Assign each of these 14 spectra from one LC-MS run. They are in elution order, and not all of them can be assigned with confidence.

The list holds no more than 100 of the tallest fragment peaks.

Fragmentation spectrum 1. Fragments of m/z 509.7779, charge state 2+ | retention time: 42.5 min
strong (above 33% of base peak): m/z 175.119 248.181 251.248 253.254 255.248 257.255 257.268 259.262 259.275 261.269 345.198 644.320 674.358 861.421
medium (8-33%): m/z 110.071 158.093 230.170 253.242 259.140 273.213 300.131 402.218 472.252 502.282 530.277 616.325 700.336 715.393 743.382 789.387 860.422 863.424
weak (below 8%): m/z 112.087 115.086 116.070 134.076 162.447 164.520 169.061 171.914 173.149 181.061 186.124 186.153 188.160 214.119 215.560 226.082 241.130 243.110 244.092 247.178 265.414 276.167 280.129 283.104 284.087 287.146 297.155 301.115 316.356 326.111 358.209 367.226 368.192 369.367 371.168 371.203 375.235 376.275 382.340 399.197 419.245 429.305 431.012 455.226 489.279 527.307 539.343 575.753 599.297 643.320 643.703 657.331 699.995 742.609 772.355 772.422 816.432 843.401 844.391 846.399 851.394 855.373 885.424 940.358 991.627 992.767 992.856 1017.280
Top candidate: [TMT6plex]-N[Deamidated]GQNVTR
Confidence: high
Formula: C38[13C]4H72N13[15N]O15 | Bonds covered: 6 of 6
Interpreted peaks: 112.087 [immonium R-NH3], 158.093 [y1-NH3], 175.119 [y1], 230.170 [intact tag], 259.140 [y2-NH3], 276.167 [y2], 300.131 [internal GQN], 345.198 [b1], 358.209 [y3-NH3], 375.235 [y3], 399.197 [internal GQNV], 402.218 [b2], 472.252 [y4-NH3], 489.279 [y4], 502.282 [a3], 530.277 [b3], 616.325 [a4], 644.320 [b4], 657.331 [y6-NH3], 674.358 [y6], 715.393 [a5], 743.382 [b5]

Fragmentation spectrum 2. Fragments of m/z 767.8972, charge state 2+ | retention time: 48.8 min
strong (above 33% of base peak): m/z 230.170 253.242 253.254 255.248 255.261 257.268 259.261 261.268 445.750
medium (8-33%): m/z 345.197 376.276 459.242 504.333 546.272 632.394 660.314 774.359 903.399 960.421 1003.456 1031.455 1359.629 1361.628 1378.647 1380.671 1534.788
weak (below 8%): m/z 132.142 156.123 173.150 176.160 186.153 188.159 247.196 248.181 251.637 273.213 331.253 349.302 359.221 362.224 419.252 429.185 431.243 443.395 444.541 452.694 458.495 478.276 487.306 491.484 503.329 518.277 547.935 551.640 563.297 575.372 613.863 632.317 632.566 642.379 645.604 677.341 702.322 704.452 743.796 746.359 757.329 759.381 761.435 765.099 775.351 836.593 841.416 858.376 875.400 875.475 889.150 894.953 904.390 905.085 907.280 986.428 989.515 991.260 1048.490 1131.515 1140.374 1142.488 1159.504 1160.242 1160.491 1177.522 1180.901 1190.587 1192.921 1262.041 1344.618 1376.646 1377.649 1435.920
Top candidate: [TMT6plex]-DNSNNEGAQK[TMT6plex]
Confidence: high
Formula: C56[13C]8H105N17[15N]2O24 | Bonds covered: 9 of 9 | From protein: Amine oxidase domain-containing protein (MGAL_10B047620, A0A8B6EDY4) | Position in protein: 22-31
Interpreted peaks: 230.170 [intact tag], 345.197 [b1], 376.276 [y1], 431.243 [a2], 459.242 [b2], 487.306 [y2-NH3], 504.333 [y2], 518.277 [a3], 546.272 [b3], 575.372 [y3], 632.317 [a4], 632.394 [y4], 660.314 [b4], 746.359 [a5], 757.329 [b5-NH3], 759.381 [precursor-NH3^2], 761.435 [y5], 774.359 [b5], 875.400 [a6], 875.475 [y6], 903.399 [b6], 960.421 [b7], 989.515 [y7], 1003.456 [a8], 1031.455 [b8], 1131.515 [a9], 1142.488 [b9-NH3], 1159.504 [b9], 1190.587 [y9], 1534.788 [precursor]

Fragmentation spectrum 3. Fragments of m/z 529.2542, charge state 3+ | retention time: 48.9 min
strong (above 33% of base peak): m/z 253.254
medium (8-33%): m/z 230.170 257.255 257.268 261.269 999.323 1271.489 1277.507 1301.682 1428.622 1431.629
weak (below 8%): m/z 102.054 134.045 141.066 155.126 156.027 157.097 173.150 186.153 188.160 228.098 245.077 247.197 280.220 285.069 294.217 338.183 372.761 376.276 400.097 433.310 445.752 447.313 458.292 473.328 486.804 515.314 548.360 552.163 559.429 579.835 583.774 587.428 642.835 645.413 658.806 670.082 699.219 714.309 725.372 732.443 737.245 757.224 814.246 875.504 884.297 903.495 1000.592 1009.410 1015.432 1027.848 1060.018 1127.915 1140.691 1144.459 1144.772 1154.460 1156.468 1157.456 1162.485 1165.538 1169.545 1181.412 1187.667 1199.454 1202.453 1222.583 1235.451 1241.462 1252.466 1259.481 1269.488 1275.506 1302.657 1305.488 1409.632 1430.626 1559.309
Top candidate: [TMT6plex]-K[TMT6plex]GQGGGGGEDED, carrying a sodium ion in place of a proton (+21.982 Da) at an undetermined site
Confidence: low
Interpreted peaks: 102.054 [immonium E], 156.027 [y1], 230.170 [intact tag], 285.069 [y2], 294.217 [b1^2], 400.097 [y3], 559.429 [a1], 587.428 [b1], 642.835 [b10-NH3^2], 757.224 [y8], 814.246 [y9], 999.323 [y11], 1000.592 [b7], 1301.682 [b10]

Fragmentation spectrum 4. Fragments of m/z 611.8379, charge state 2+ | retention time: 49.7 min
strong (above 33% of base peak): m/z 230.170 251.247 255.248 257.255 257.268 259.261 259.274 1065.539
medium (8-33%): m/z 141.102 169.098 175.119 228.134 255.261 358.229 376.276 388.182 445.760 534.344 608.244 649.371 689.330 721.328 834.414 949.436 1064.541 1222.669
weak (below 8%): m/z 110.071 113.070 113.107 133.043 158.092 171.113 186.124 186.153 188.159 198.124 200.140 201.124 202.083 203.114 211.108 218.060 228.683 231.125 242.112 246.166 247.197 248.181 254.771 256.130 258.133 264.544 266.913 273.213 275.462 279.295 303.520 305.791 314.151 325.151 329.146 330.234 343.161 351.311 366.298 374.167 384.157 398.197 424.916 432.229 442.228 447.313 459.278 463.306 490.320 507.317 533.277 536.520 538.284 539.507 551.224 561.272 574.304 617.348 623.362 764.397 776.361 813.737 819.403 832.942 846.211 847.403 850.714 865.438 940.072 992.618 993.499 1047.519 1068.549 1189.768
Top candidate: [TMT6plex]-QTDDSAK[TMT6plex]
Confidence: medium
Interpreted peaks: 230.170 [intact tag], 330.234 [a1], 358.229 [b1], 376.276 [y1], 447.313 [y2], 459.278 [b2], 534.344 [y3], 574.304 [b3], 649.371 [y4], 689.330 [b4], 764.397 [y5], 776.361 [b5], 819.403 [a6], 847.403 [b6], 865.438 [y6], 1222.669 [precursor]

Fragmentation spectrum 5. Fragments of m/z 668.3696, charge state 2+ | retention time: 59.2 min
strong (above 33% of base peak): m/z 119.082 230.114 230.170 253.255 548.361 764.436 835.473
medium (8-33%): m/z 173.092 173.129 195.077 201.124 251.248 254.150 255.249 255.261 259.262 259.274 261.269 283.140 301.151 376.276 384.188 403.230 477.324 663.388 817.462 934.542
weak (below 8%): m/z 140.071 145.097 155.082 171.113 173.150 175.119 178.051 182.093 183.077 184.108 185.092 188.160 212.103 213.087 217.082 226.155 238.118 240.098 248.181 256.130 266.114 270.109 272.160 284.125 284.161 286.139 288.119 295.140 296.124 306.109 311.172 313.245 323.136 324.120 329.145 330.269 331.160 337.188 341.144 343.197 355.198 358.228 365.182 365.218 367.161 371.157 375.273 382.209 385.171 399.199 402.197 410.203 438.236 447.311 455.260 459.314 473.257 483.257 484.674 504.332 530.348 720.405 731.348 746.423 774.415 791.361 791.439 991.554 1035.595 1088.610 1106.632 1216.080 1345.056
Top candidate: TQATVATDATK[TMT6plex]
Confidence: high
Formula: C53[13C]4H99N14[15N]O21 | Bonds covered: 9 of 10 | From protein: 26S proteasome regulatory subunit N2 (MGAL_10B036886, A0A8B6FQD5) | Position in protein: 295-305
Interpreted peaks: 145.097 [internal AT-CO], 155.082 [internal AT-H2O], 171.113 [internal VA], 173.092 [internal AT], 173.129 [internal TV-CO], 201.124 [internal TV], 212.103 [b2-H2O], 213.087 [b2-NH3], 217.082 [internal TD], 230.114 [b2], 230.170 [intact tag], 254.150 [internal ATV-H2O], 270.109 [internal ATD-H2O], 272.160 [internal ATV], 283.140 [b3-H2O], 284.125 [b3-NH3], 288.119 [internal ATD], 301.151 [b3], 343.197 [internal ATVA], 376.276 [y1], 384.188 [b4-H2O], 385.171 [b4-NH3], 402.197 [b4], 459.314 [y2-H2O], 477.324 [y2], 483.257 [b5-H2O], 530.348 [y3-H2O], 548.361 [y3], 663.388 [y4], 746.423 [y5-H2O], 764.436 [y5], 817.462 [y6-H2O], 835.473 [y6], 934.542 [y7], 1035.595 [y8], 1088.610 [y9-H2O], 1106.632 [y9]

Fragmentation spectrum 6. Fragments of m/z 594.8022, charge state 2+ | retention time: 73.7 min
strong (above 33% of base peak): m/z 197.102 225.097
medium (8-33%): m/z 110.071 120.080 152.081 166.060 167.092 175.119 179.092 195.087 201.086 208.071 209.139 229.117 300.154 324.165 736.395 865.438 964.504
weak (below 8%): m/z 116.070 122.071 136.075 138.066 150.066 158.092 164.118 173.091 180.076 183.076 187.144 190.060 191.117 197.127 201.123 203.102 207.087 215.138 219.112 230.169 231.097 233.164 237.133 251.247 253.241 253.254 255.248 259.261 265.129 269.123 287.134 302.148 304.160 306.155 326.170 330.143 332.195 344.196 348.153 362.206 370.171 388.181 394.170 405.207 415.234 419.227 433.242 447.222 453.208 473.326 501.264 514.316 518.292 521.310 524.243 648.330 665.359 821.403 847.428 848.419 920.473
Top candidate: SHVEAFLTER
Confidence: high
Formula: C52H81N15O17 | Bonds covered: 8 of 9 | From protein: VWFD domain-containing protein (MGAL_10B092382A, A0A8B6HNF8) | Position in protein: 1798-1807
Interpreted peaks: 110.071 [immonium H], 120.080 [immonium F], 158.092 [y1-NH3], 173.091 [internal EA-CO], 175.119 [y1], 183.076 [internal EA-H2O], 187.144 [internal LT-CO], 191.117 [internal AF-CO], 197.102 [a2], 197.127 [internal LT-H2O], 201.086 [internal EA], 201.123 [internal VE-CO], 203.102 [internal TE-CO], 207.087 [b2-H2O], 209.139 [internal HV-CO], 215.138 [internal LT], 219.112 [internal AF], 225.097 [b2], 229.117 [internal VE], 231.097 [internal TE], 237.133 [internal HV], 287.134 [y2-NH3], 300.154 [internal VEA], 304.160 [y2], 306.155 [b3-H2O], 324.165 [b3], 330.143 [internal EAF-H2O], 332.195 [internal AFL], 344.196 [internal FLT-H2O], 348.153 [internal EAF], 362.206 [internal FLT], 388.181 [y3-NH3], 405.207 [y3], 433.242 [internal AFLT], 447.222 [internal VEAF], 453.208 [b4], 501.264 [y4-NH3], 518.292 [y4], 524.243 [b5], 648.330 [y5-NH3], 665.359 [y5], 736.395 [y6], 847.428 [y7-H2O], 848.419 [y7-NH3], 865.438 [y7], 964.504 [y8]

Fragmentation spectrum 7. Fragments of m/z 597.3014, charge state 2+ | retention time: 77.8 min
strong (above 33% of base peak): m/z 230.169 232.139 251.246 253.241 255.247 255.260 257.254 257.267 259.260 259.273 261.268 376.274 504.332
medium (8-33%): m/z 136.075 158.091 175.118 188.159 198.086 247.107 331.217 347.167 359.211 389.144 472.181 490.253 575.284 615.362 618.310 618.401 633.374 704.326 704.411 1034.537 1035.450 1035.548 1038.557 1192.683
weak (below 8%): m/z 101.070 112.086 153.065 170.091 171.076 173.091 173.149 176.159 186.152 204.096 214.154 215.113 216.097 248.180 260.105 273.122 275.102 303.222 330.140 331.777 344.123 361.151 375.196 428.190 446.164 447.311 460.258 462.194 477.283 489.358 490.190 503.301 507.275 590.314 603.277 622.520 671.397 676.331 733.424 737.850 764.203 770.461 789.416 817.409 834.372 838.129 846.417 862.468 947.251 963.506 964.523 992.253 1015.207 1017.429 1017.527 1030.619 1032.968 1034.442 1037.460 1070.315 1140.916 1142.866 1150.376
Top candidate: [TMT6plex]-EMQLDDGR picked at isotope +1
Confidence: fairly high
Formula: C45[13C]4H82N13[15N]O18S | Bonds covered: 7 of 7 | From protein: von Willebrand factor A domain-containing protein 8 (MGAL_10B043126, A0A8B6DXY2) | Position in protein: 188-195
Interpreted peaks: 101.070 [immonium Q], 112.086 [immonium R-NH3], 158.091 [y1-NH3], 175.118 [y1], 215.113 [y2-NH3], 230.169 [intact tag], 232.139 [y2], 330.140 [y3-NH3], 331.217 [a1], 347.167 [y3], 359.211 [b1], 462.194 [y4], 490.253 [b2], 590.314 [a3], 618.310 [b3], 834.372 [y7], 846.417 [b5]

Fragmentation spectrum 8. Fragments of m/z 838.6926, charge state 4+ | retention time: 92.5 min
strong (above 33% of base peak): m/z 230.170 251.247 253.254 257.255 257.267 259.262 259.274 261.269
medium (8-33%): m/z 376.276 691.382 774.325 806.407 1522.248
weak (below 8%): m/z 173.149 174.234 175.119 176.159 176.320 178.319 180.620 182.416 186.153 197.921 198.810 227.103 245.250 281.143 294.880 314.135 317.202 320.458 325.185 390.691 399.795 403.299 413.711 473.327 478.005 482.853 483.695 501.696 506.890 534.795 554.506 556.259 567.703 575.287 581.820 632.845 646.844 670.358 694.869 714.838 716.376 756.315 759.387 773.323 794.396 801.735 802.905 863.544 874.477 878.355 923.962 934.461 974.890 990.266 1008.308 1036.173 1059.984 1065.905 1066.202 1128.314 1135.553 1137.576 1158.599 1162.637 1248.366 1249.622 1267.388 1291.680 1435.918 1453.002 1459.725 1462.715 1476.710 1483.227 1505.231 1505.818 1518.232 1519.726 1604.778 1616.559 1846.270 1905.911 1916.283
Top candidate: [TMT6plex]-SEEK[TMT6plex]TEEPESIEVDK[TMT6plex]QN[Deamidated]GEEK[TMT6plex]
Confidence: fairly high
Formula: C131[13C]16H239N29[15N]4O54 | Bonds covered: 12 of 20 | From protein: Heterogeneous nuclear ribonucleoprotein U-like protein 1 (MGAL_10B089237, A0A8B6GMB0) | Position in protein: 133-153
Interpreted peaks: 230.170 [intact tag], 317.202 [b1], 376.276 [y1], 575.287 [b3], 581.820 [b6^2], 691.382 [y4], 694.869 [b8^2], 759.387 [b9^2], 794.396 [b10-NH3^2], 802.905 [b10^2], 806.407 [y5], 874.477 [y11^2], 923.962 [b12^2], 934.461 [y6], 1162.637 [b6], 1291.680 [b7], 1505.818 [y9]

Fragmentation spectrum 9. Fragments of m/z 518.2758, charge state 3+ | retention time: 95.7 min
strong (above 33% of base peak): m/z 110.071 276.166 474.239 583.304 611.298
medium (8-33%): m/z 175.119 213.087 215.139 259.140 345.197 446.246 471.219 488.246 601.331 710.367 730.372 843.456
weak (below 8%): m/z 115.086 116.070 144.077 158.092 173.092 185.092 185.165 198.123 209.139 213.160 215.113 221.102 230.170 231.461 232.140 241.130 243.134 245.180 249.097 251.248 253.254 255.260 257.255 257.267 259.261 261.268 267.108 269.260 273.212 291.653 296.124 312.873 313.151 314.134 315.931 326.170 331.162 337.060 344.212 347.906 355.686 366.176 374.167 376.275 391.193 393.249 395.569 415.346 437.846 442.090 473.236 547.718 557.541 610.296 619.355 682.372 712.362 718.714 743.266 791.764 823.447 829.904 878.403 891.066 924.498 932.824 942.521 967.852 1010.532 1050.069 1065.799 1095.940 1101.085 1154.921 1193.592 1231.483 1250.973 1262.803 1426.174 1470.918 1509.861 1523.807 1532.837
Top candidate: [TMT6plex]-DEHVIELPDTR
Confidence: high
Formula: C64[13C]4H110N17[15N]O23 | Bonds covered: 10 of 10 | From protein: Vitellogenin (MGAL_10B083961, A0A8B6F3S5) | Position in protein: 2269-2279
Interpreted peaks: 110.071 [immonium H], 158.092 [y1-NH3], 175.119 [y1], 185.092 [internal PD-CO], 185.165 [internal VI-CO], 213.087 [internal PD], 213.160 [internal VI], 215.139 [internal IE-CO], 230.170 [intact tag], 243.134 [internal IE], 249.097 [internal EH-H2O], 259.140 [y2-NH3], 267.108 [internal EH], 276.166 [y2], 296.124 [internal PDT-H2O], 314.134 [internal PDT], 326.170 [internal LPD], 345.197 [b1], 355.686 [b4^2], 366.176 [internal EHV], 374.167 [y3-NH3], 391.193 [y3], 446.246 [a2], 471.219 [y4-NH3], 474.239 [b2], 488.246 [y4], 583.304 [a3], 601.331 [y5], 611.298 [b3], 682.372 [a4], 710.367 [b4], 712.362 [y6-H2O], 730.372 [y6], 823.447 [b5], 843.456 [y7], 942.521 [y8]

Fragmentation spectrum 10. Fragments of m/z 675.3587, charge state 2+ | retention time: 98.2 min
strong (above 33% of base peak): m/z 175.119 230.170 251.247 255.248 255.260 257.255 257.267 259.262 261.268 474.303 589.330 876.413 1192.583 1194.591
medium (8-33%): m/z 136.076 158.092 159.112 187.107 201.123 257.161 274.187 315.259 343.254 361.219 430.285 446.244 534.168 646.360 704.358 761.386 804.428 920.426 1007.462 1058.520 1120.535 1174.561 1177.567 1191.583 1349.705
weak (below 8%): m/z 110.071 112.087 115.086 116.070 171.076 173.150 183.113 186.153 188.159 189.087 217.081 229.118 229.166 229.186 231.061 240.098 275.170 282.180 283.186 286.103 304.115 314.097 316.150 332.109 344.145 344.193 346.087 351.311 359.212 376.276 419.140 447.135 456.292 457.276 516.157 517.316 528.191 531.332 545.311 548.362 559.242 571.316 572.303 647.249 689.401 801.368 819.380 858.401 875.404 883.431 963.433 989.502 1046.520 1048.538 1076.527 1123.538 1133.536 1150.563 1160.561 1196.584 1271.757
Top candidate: [TMT6plex]-LSTDDDLSVR
Confidence: high
Formula: C53[13C]4H97N14[15N]O22 | Bonds covered: 9 of 9
Interpreted peaks: 112.087 [immonium R-NH3], 158.092 [y1-NH3], 175.119 [y1], 230.170 [intact tag], 257.161 [y2-NH3], 274.187 [y2], 286.103 [internal STD-H2O], 304.115 [internal STD], 314.097 [internal TDD-H2O], 315.259 [a1], 316.150 [internal DLS], 332.109 [internal TDD], 343.254 [b1], 344.145 [internal DDL], 344.193 [y3-NH3], 346.087 [internal DDD], 361.219 [y3], 419.140 [internal STDD], 430.285 [b2], 447.135 [internal TDDD], 456.292 [y4-H2O], 457.276 [y4-NH3], 474.303 [y4], 531.332 [b3], 571.316 [y5-H2O], 572.303 [y5-NH3], 589.330 [y5], 646.360 [b4], 704.358 [y6], 761.386 [b5], 801.368 [y7-H2O], 819.380 [y7], 858.401 [b6-H2O], 876.413 [b6], 920.426 [y8], 989.502 [b7], 1007.462 [y9], 1048.538 [a8], 1058.520 [b8-H2O], 1076.527 [b8], 1349.705 [precursor]

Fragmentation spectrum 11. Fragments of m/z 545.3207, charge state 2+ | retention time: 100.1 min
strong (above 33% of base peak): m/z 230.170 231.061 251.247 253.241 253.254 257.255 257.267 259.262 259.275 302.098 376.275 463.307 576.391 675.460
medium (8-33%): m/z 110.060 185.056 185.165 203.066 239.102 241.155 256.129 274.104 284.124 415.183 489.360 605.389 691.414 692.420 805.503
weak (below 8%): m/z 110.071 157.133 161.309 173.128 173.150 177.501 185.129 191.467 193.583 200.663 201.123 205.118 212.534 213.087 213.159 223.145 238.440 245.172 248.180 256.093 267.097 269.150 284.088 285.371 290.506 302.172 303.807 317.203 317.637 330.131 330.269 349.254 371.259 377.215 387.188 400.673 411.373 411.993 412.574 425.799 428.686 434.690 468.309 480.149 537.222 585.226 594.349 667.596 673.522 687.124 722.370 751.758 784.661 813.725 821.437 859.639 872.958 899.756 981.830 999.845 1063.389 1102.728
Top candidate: DDAIVLSK[TMT6plex]
Confidence: high
Formula: C45[13C]4H85N10[15N]O16 | Bonds covered: 6 of 7 | From protein: Dolichyl-diphosphooligosaccharide--protein glycosyltransferase subunit 2 (MGAL_10B046486, A0A8B6DX16) | Position in protein: 311-318
Interpreted peaks: 203.066 [a2], 230.170 [intact tag], 231.061 [b2], 274.104 [a3], 284.088 [b3-H2O], 302.098 [b3], 376.275 [y1], 387.188 [a4], 415.183 [b4], 463.307 [y2], 576.391 [y3], 675.460 [y4]

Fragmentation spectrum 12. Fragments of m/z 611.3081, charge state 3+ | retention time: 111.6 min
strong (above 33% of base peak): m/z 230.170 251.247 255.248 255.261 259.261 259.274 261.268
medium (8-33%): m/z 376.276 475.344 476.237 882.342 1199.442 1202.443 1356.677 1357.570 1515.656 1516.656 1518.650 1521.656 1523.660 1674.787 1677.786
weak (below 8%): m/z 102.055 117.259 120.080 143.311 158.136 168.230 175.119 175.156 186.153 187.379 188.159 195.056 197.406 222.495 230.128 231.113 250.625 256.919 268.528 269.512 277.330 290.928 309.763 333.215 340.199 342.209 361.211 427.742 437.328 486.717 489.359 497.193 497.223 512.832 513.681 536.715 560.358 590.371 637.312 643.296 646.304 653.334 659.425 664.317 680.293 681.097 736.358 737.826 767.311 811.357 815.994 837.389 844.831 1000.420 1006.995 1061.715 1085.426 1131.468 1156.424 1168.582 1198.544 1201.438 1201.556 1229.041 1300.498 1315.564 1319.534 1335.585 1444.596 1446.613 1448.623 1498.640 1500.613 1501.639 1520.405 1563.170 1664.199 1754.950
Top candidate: [TMT6plex]-MDSTANEIEDVK[TMT6plex] with a sodium ion in place of a proton (+21.982 Da) (unlocalised)
Confidence: low
Interpreted peaks: 102.055 [immonium E], 230.170 [intact tag], 333.215 [a1], 361.211 [b1], 376.276 [y1], 427.742 [y5^2], 475.344 [y2], 476.237 [b2], 590.371 [y3], 646.304 [b4-H2O], 664.317 [b4], 736.358 [y11^2], 1356.677 [y10], 1357.570 [b10]

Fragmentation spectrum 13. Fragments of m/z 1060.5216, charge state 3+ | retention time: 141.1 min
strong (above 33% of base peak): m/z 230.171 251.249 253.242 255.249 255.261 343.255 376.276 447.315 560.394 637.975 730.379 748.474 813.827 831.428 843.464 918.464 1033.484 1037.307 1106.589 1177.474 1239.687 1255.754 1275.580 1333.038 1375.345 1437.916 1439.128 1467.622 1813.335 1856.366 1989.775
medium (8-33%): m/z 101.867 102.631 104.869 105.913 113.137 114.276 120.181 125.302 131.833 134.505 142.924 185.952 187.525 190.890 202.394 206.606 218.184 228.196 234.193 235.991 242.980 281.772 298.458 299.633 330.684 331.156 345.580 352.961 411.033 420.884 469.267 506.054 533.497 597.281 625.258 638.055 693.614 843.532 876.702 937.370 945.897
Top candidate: [TMT6plex]-LEEETSN[Deamidated]GGQLLDDENVDQDSTLAK[TMT6plex]
Confidence: fairly high
Formula: C126[13C]8H217N31[15N]2O55 | Bonds covered: 11 of 24 | From protein: Peptidase M12A domain-containing protein (MGAL_10B069747, A0A8B6DRB2) | Position in protein: 83-107
Interpreted peaks: 230.171 [intact tag], 343.255 [b1], 376.276 [y1], 447.315 [y2], 560.394 [y3], 730.379 [b4], 748.474 [y5], 831.428 [b5], 918.464 [b6], 1033.484 [b7], 1106.589 [y8], 1275.580 [b10]

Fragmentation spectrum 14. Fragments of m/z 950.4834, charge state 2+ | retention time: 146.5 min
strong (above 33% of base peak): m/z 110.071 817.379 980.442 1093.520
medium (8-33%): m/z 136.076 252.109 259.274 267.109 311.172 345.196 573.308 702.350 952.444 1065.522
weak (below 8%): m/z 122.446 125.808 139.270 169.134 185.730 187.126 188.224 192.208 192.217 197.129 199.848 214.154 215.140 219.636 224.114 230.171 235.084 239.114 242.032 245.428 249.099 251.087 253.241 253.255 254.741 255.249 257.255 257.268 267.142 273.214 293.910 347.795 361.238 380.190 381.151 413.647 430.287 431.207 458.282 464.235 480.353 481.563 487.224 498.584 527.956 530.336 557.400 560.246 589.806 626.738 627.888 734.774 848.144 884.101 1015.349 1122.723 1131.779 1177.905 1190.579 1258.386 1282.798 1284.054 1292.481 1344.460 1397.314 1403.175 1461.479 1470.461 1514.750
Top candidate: [TMT6plex]-DIDEDYLPVNHELV
Confidence: high
Formula: C82[13C]4H131N18[15N]O29 | Bonds covered: 8 of 13
Interpreted peaks: 110.071 [immonium H], 136.076 [immonium Y], 169.134 [internal PV-CO], 197.129 [internal PV], 224.114 [internal NH-CO], 230.171 [intact tag], 239.114 [internal HE-CO], 249.099 [internal HE-H2O], 252.109 [internal NH], 267.109 [internal HE], 311.172 [internal PVN], 345.196 [b1], 380.190 [internal HEL], 381.151 [internal NHE], 430.287 [a2], 458.282 [b2], 573.308 [b3], 702.350 [b4], 817.379 [b5], 952.444 [a6], 980.442 [b6], 1093.520 [b7], 1190.579 [b8]

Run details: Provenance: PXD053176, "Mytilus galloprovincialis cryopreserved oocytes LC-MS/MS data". Material from Mytilus galloprovincialis was analysed. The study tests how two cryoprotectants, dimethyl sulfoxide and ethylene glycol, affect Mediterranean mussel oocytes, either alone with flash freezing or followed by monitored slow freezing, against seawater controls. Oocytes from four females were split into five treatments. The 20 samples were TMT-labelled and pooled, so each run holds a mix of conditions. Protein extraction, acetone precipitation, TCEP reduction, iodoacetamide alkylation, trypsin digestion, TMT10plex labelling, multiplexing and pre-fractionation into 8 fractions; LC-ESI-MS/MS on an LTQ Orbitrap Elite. Sample details: material: oocytes; multiplexed conditions: seawater control, DMSO 1.5 M, ethylene glycol 1.5 M, each cryoprotectant with flash freezing or monitored slow freezing; fraction: 1. Peptides were produced with trypsin as the protease. MS/MS acquired on LTQ Orbitrap Elite.